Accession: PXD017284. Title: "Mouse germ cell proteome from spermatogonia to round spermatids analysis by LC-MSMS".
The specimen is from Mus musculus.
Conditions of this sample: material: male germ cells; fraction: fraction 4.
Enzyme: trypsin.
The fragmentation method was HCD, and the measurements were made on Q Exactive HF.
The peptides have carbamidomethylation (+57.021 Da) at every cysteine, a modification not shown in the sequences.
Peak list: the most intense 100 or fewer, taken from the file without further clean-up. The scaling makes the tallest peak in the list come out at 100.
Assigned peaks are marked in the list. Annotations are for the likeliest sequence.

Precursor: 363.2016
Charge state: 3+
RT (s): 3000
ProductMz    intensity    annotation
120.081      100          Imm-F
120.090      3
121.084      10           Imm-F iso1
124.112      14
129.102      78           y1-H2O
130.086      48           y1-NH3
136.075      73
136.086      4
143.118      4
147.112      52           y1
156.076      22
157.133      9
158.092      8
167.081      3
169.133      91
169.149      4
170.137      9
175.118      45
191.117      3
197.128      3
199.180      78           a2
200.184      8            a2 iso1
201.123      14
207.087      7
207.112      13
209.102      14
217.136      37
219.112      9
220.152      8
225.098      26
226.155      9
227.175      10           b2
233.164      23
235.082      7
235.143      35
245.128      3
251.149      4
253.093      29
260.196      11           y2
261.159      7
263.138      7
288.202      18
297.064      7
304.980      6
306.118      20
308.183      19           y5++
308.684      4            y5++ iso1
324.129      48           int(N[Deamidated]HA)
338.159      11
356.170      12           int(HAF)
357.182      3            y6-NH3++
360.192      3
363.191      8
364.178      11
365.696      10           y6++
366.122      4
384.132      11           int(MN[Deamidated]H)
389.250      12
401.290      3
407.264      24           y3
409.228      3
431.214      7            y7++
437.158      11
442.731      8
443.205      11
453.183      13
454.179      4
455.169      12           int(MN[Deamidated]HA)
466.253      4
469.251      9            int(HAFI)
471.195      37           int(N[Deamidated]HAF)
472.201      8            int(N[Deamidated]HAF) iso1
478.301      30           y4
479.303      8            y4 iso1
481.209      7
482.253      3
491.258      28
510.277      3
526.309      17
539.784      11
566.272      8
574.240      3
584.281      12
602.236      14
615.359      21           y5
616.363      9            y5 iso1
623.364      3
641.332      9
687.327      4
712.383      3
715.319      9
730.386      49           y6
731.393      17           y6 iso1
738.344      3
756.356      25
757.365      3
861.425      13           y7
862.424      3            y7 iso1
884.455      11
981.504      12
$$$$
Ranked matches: {"LLMN[Deamidated]HAFIK": "very high"}
Elemental formula: C51H82N12O12S
Theoretical neutral mass: 1086.5896 Da
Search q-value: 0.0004
Protein match: Dual specificity mitogen-activated protein kinase kinase 2 (Map2k2, Q63932)
Position in protein: 363-371
Protein's organism: Mus musculus
Measured neutral mass: 1086.583 Da
Order taken from the database: none